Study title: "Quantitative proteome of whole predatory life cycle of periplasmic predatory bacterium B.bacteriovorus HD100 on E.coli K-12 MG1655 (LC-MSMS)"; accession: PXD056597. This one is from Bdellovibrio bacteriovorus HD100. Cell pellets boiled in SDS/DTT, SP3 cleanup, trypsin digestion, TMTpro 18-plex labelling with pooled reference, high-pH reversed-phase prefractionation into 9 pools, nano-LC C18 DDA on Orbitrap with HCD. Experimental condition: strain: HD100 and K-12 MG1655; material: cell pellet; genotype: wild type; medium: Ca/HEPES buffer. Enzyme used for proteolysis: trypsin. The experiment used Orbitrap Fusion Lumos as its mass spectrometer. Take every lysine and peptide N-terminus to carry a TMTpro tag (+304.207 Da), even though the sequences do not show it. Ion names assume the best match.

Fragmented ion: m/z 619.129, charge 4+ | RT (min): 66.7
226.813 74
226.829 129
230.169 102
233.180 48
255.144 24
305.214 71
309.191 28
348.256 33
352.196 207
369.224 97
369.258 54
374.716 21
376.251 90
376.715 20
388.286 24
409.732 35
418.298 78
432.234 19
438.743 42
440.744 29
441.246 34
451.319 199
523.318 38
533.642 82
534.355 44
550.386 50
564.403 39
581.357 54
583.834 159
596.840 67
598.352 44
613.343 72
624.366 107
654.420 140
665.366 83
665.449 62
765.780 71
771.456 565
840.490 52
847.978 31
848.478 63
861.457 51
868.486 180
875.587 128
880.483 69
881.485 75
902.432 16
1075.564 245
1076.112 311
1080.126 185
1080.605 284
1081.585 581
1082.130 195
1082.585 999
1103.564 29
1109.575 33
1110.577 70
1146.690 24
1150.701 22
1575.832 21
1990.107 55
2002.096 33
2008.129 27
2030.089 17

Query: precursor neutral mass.
Neutral mass: 2472.487 Da; formula: (m/z − 1.00728) × 4.

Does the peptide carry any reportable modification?
None to report.

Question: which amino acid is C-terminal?
K, lysine.

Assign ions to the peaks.
305.214 = tag ion | 369.258 = b1(2+) | 451.319 = y1 | 533.642 = b8(3+) | 564.403 = y2 | 583.834 = b5(2+) | 654.420 = y8(2+) | 665.366 = b6(2+) | 665.449 = y3 | 840.490 = y11(2+) | 848.478 = b9(2+) | 875.587 = y5

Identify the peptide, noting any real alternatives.
KGQEDYLRPLTLK (99%)
Apparently also in the isolation window: AFTPFPPR (2+), giving 369.224 = y3 | 523.318 = b2 | 613.343 = y5 | 624.366 = b3 | 861.457 = y7 | 868.486 = b5